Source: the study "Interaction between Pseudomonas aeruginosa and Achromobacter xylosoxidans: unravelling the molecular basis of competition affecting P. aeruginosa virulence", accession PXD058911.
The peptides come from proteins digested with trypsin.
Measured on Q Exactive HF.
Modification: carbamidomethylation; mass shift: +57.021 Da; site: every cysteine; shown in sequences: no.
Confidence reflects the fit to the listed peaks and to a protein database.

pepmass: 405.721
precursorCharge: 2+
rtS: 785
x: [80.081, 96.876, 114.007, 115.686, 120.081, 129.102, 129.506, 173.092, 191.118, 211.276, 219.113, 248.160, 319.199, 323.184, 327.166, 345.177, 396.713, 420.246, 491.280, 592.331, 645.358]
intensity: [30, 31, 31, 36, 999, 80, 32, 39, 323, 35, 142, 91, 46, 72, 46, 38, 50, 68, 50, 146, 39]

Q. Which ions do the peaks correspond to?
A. 248.16: y2 +TK | 319.20: y3 +A | 420.25: y4 +T | 491.28: y5 +A | 592.33: y6 +T | 219.11: b2 +FA | 129.10: y1-H2O | 645.36: y7-H2O | 323.18: y7-H2O++ | 191.12: a2 | 396.71: precursor-H2O++ | 173.09: internal AT | 345.18: internal ATAT | 120.08: Imm-F

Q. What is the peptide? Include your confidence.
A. FATATATK
Probability correct: 99%

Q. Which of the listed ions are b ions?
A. b2.

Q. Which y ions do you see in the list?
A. y2, y3, y4, y5 and y6.